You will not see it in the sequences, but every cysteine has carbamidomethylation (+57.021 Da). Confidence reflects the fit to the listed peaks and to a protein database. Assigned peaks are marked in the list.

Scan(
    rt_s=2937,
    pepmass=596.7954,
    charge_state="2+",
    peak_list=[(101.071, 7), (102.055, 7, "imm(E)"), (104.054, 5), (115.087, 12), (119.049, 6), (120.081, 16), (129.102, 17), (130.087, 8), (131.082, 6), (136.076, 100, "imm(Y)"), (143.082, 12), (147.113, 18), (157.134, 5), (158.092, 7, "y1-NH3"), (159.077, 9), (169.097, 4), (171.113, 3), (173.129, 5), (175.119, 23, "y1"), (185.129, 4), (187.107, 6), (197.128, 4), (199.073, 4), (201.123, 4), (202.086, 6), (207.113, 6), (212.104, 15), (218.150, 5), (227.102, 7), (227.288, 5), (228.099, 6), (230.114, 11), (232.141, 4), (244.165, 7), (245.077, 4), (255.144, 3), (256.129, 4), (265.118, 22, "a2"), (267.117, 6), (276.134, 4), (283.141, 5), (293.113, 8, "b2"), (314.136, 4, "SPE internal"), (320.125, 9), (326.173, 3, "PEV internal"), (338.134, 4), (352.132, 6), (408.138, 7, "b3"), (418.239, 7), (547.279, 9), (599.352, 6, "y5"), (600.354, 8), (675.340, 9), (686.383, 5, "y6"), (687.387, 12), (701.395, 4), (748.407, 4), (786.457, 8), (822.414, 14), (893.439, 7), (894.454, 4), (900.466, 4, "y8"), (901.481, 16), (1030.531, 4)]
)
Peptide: YEDVSPEVVR, firm
Mods: none
Elemental formula: C52H81N13O19
Theoretical neutral mass: 1191.5772 Da
Mass error: -0.8 ppm
Protein match: Apolipoprotein lipid transfer particle (Apoltp, Q7KTG2)
Protein's organism: Drosophila melanogaster
Neutral mass: 1191.576 Da
Order not fixed by the main ion series: Y1-E2, P6-V9

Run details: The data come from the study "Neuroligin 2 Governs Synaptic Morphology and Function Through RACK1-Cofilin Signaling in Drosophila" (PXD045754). Species: Drosophila melanogaster. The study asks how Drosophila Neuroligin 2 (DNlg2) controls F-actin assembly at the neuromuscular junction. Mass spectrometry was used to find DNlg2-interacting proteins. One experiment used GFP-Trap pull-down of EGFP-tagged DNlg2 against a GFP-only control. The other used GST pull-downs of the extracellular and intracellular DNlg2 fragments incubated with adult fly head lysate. Sample details: extract: affinity pull-down. Enzymatic digestion was performed using trypsin. Fragmentation was carried out by HCD, with Q Exactive as the instrument.